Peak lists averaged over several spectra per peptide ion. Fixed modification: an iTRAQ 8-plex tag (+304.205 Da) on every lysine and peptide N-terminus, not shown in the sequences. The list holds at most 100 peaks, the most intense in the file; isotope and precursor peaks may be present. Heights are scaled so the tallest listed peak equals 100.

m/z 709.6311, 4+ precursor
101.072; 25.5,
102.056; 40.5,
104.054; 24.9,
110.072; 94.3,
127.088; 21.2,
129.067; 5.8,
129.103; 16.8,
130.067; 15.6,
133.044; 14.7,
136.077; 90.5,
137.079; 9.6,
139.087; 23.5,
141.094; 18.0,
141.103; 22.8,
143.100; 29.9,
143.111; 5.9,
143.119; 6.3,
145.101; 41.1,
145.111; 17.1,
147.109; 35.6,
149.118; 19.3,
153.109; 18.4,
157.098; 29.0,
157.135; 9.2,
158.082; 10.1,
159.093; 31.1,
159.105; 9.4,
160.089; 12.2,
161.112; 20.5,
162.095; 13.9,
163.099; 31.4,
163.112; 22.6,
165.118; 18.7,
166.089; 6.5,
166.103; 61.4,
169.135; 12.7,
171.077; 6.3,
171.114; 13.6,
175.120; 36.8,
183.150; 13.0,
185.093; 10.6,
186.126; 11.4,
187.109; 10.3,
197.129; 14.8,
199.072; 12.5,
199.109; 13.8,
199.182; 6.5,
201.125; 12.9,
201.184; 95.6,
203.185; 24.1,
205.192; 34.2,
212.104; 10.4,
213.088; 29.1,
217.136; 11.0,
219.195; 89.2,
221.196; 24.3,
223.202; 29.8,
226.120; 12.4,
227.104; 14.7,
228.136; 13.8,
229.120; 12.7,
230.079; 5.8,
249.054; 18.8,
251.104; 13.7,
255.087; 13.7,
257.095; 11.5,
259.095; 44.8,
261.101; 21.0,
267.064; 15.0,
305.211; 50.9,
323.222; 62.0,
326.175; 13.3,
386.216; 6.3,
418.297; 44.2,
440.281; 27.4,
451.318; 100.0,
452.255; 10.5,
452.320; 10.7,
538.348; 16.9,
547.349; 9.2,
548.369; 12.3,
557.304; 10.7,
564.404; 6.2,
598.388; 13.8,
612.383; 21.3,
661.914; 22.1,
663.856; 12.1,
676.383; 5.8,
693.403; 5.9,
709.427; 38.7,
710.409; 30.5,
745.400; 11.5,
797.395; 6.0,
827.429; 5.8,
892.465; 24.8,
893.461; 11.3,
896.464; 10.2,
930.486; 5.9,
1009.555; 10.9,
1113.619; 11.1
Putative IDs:
* IEESEIN(deam)YLLNVYNTHFK 0.85
* IEESEINYLLN(deam)VYNTHFK 0.05
Theoretical neutral mass: 2834.4952 Da | From protein: Aerobic glycerol-3-phosphate dehydrogenase (glpD, P13035)
Peak annotations under the best match: y1 +K 451.318, y2 +F 598.388, y6^2 557.304, y8^2 +NV 663.856, b1 +I 418.297, b3 +EE 676.383, b5 +SE 892.465, b4-18 745.400, imm E 102.056, imm H 110.072, imm Y 136.077, cleaved tag 305.211, imm Y iso1 137.079, y1 iso1 452.320, b5 iso1 893.461

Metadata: The sample material stems from Escherichia coli. Which fragmentation method? HCD.